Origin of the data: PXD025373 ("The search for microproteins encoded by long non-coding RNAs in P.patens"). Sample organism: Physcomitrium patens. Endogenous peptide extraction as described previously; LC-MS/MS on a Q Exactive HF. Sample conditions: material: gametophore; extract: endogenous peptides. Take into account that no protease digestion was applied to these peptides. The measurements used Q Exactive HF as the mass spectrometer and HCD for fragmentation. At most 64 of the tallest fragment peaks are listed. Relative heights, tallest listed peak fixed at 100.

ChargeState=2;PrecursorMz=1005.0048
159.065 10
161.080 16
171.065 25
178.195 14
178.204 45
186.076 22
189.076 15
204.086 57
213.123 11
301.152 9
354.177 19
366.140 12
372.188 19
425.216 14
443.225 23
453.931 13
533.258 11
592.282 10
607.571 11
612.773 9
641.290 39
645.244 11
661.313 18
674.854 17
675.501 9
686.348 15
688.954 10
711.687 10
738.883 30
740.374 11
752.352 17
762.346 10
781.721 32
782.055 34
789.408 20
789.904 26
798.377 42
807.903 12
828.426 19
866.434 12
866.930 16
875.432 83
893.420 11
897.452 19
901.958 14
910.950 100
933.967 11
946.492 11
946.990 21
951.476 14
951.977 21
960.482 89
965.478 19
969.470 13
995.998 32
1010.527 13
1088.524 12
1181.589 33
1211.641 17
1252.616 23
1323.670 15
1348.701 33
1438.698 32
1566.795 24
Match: AATQAKDAAGNVLHQTGDAVA (99%)
Chemical formula: C83H137N27O31 | Precursor mass error: -1.2 ppm | Backbone bonds with an ion: 14 of 20 | Protein's organism: Physcomitrium patens | Precursor neutral mass: 2007.995 Da | Order taken from the database: T3-Q4, G10-N11, V12-L13, G17-D18
Ions assigned:
- 301.152: internal-ATQ
- 354.177: b4-H2O
- 372.188: b4
- 425.216: b5-H2O
- 443.225: b5
- 533.258: y6
- 661.313: y7
- 674.854: b14++
- 686.348: b7
- 738.883: b15++
- 789.408: b16++
- 789.904: b16++ 13C
- 798.377: y8
- 828.426: b9
- 866.434: b18-H2O++
- 866.930: b18-H2O++ 13C
- 875.432: b18++
- 910.950: b19++
- 933.967: y19++
- 951.476: b20-H2O++
- 951.977: b20-NH3++
- 960.482: b20++
- 995.998: precursor-H2O++
- 1010.527: y10
- 1181.589: y12
- 1211.641: b13
- 1323.670: y14
- 1348.701: b14
- 1438.698: y15
- 1566.795: y16